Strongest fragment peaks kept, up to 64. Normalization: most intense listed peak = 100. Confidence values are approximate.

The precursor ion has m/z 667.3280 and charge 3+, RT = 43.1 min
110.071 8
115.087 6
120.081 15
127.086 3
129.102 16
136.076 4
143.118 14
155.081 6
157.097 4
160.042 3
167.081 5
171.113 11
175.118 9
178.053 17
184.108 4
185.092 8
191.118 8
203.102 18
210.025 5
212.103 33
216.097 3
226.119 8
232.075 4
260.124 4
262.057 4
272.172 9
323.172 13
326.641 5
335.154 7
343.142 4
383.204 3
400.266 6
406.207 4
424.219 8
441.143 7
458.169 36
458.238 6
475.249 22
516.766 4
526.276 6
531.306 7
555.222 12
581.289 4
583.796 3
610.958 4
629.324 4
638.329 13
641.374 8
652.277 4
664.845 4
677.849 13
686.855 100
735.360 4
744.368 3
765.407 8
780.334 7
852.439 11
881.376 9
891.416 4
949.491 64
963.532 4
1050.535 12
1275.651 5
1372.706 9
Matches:
* VAPNMDPPQTPSSFMKPR (0.99)
Modified residues: none | Calculated mass: 1998.9656 Da | Mass error: -1.7 ppm | Matched intensity: 72% | Bond coverage: 12 of 17 | Neutral mass: 1998.962 Da | Stretches of unproven order: V1-A2, P3-M5, P8-Q9, S13-F14
Fragment matches: 175.118 -> y1 +R; 272.172 -> y2 +P; 400.266 -> y3 +K; 531.306 -> y4 +M; 765.407 -> y6 +SF; 383.204 -> y6^2; 852.439 -> y7 +S; 949.491 -> y8 +P; 475.249 -> y8^2; 1050.535 -> y9 +T; 1275.651 -> y11 +PQ; 638.329 -> y11^2; 1372.706 -> y12 +P; 686.855 -> y12^2; 744.368 -> y13^2 +D; 171.113 -> b2 +VA; 516.766 -> y9-H2O^2; 581.289 -> y10-NH3^2; 629.324 -> y11-H2O^2; 677.849 -> y12-H2O^2; 735.360 -> y13-H2O^2; 143.118 -> a2; 157.097 -> PS-CO internal; 167.081 -> PS-H2O internal; 184.108 -> PN-CO internal; 185.092 -> PS internal; 212.103 -> PN internal; 226.119 -> PQ internal; 323.172 -> PPQ internal; 343.142 -> PNM internal; 424.219 -> PPQT internal; 458.169 -> PNMD internal; 555.222 -> PNMDP internal; 652.277 -> PNMDPP internal; 120.081 -> imm(F)

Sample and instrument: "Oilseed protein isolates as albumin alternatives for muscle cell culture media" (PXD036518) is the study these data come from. Experimental condition: organism: Brassica napus; material: rapeseed protein isolate; extract: alkaline extraction, acid precipitation, soluble at pH 7.2, ultrafiltration 3 kDa. The proteins underwent trypsin digestion. Setup: Orbitrap Exploris 480, HCD.